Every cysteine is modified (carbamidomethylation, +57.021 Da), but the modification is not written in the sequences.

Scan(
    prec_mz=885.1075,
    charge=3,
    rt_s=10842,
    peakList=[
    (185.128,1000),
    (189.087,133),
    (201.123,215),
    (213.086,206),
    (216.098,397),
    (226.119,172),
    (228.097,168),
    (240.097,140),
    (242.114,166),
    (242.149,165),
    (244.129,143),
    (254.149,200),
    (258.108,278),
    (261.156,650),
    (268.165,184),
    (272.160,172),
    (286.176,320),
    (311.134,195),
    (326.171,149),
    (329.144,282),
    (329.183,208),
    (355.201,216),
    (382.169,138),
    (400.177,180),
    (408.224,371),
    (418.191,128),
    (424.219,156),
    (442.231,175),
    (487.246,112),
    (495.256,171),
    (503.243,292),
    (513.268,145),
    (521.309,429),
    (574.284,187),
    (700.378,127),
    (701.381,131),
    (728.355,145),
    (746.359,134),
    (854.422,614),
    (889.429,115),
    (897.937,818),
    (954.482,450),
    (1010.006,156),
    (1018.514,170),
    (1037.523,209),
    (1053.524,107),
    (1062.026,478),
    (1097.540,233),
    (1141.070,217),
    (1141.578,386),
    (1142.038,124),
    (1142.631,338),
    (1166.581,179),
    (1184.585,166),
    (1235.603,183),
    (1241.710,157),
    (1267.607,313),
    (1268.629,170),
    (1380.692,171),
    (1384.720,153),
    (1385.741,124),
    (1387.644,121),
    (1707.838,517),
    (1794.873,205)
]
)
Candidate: IATSSASQLSPTELTEMRNDLFNK (0.99)
Mods: none | Molecular formula: C112H185N31O41S | Theoretical neutral mass: 2652.3065 Da | Protein match: Large ribosomal subunit protein mL39 (MRPL39, Q9NYK5) | Position in protein: 27-50
Labelled peaks:
m/z 185.13: b2
m/z 189.09: internal-TS
m/z 201.12: internal-LS
m/z 216.10: internal-SQ
m/z 242.15: internal-QL
m/z 244.13: y2-NH3
m/z 261.16: y2
m/z 268.17: b3-H2O
m/z 286.18: b3
m/z 329.18: internal-SQL
m/z 355.20: b4-H2O
m/z 408.22: y3
m/z 442.23: b5-H2O
m/z 513.27: b6-H2O
m/z 521.31: y4
m/z 728.36: b8-H2O
m/z 746.36: b8
m/z 854.42: y14(2+)
m/z 889.43: y15-NH3(2+)
m/z 897.94: y15(2+)
m/z 954.48: y16(2+)
m/z 1010.01: y17-NH3(2+)
m/z 1018.51: y17(2+)
m/z 1037.52: y8
m/z 1053.52: y18-NH3(2+)
m/z 1062.03: y18(2+)
m/z 1097.54: y19(2+)
m/z 1141.07: y20(2+)
m/z 1141.58: y20(2+)+i
m/z 1184.59: y21(2+)
m/z 1267.61: y10
m/z 1380.69: y11
m/z 1707.84: y14
m/z 1794.87: y15

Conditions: Origin (species): Homo sapiens. Sample conditions: material: cell line; strain: COV318. The data were collected using HCD fragmentation.